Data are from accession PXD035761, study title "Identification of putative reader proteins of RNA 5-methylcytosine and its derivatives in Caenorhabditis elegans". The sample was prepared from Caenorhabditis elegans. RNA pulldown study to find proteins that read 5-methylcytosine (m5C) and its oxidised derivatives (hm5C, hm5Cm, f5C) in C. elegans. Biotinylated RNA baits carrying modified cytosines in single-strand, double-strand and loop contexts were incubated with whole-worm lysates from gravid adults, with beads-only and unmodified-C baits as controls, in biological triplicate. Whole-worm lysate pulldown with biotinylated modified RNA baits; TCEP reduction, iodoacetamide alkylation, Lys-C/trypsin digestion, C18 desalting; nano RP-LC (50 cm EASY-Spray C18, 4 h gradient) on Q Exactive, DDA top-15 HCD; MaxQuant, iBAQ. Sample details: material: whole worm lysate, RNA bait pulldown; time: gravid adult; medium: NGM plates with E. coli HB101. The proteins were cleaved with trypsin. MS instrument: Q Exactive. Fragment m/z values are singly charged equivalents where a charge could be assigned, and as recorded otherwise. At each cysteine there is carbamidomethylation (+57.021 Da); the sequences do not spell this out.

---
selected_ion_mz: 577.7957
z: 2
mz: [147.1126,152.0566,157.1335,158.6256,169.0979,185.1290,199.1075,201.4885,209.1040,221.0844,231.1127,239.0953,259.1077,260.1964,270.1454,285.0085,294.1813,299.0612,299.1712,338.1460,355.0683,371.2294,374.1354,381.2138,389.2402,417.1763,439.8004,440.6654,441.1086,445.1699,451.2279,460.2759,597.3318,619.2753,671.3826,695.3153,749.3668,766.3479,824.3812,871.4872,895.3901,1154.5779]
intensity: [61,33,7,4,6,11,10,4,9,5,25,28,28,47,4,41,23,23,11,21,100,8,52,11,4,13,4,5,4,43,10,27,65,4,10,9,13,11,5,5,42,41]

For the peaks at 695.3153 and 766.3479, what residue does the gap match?
For a gap of 71.0326, the match is alanine (A), with residue mass 71.0371.

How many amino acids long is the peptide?
Peptide length = 10 residues.

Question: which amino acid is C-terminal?
Lysine (K)

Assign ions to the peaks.
| m/z | ion |
|---|---|
| 147.1126 | y1 |
| 260.1964 | y2 |
| 389.2402 | y3 |
| 460.2759 | y4 |
| 597.3318 | y5 |
| 299.1712 | y5^2 |
| 259.1077 | b2 |
| 374.1354 | b3 |
| 445.1699 | b4 |
| 695.3153 | b6 |
| 766.3479 | b7 |
| 895.3901 | b8 |
| 371.2294 | y3-H2O |
| 231.1127 | a2 |
| 417.1763 | a4 |
| 1154.5779 | precursor |
| 157.1335 | AI-CO internal |
| 185.1290 | AI internal |
| 209.1040 | HA internal |
| 338.1460 | HAE internal |
| 451.2279 | IHAE internal |

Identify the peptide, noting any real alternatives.
1. [-17.0265]-QFDAIHAELK, probability 0.99